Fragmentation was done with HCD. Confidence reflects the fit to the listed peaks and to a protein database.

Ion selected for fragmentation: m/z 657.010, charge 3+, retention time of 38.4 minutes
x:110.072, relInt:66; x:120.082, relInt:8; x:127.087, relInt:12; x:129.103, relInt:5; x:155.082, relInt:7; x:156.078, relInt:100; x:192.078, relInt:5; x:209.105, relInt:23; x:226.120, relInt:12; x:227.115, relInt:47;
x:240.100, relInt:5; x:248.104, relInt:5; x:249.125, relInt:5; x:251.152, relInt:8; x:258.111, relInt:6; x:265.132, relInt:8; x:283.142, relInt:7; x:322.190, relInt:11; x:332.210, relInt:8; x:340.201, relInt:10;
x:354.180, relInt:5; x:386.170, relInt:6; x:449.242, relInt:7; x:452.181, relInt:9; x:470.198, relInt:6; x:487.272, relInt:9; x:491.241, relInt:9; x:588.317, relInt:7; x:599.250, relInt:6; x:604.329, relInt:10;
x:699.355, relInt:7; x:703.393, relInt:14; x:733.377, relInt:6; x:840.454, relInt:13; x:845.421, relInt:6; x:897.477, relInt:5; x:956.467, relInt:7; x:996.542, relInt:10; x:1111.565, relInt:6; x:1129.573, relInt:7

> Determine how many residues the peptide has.
Residue count: 18.

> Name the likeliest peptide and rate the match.
GPQAHLVHGVQEQTFIAH (prob. 0.99)

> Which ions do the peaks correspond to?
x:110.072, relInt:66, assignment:H immonium; x:120.082, relInt:8, assignment:F immonium; x:127.087, relInt:12, assignment:a2; x:129.103, relInt:5, assignment:unassigned; x:155.082, relInt:7, assignment:b2; x:156.078, relInt:100, assignment:y1; x:192.078, relInt:5, assignment:unassigned; x:209.105, relInt:23, assignment:y2-H2O; x:226.120, relInt:12, assignment:internal PQ; x:227.115, relInt:47, assignment:y2;
x:240.100, relInt:5, assignment:internal QE-H2O; x:248.104, relInt:5, assignment:unassigned; x:249.125, relInt:5, assignment:internal TF; x:251.152, relInt:8, assignment:internal HL; x:258.111, relInt:6, assignment:internal QE; x:265.132, relInt:8, assignment:b3-H2O; x:283.142, relInt:7, assignment:b3; x:322.190, relInt:11, assignment:y3-H2O; x:332.210, relInt:8, assignment:unassigned; x:340.201, relInt:10, assignment:y3;
x:354.180, relInt:5, assignment:b4; x:386.170, relInt:6, assignment:internal QEQ; x:449.242, relInt:7, assignment:b9²⁺; x:452.181, relInt:9, assignment:unassigned; x:470.198, relInt:6, assignment:unassigned; x:487.272, relInt:9, assignment:y4; x:491.241, relInt:9, assignment:b5; x:588.317, relInt:7, assignment:y5; x:599.250, relInt:6, assignment:unassigned; x:604.329, relInt:10, assignment:b6;
x:699.355, relInt:7, assignment:y6-NH3; x:703.393, relInt:14, assignment:b7; x:733.377, relInt:6, assignment:unassigned; x:840.454, relInt:13, assignment:b8; x:845.421, relInt:6, assignment:y7; x:897.477, relInt:5, assignment:b9; x:956.467, relInt:7, assignment:unassigned; x:996.542, relInt:10, assignment:b10; x:1111.565, relInt:6, assignment:y10-H2O; x:1129.573, relInt:7, assignment:y10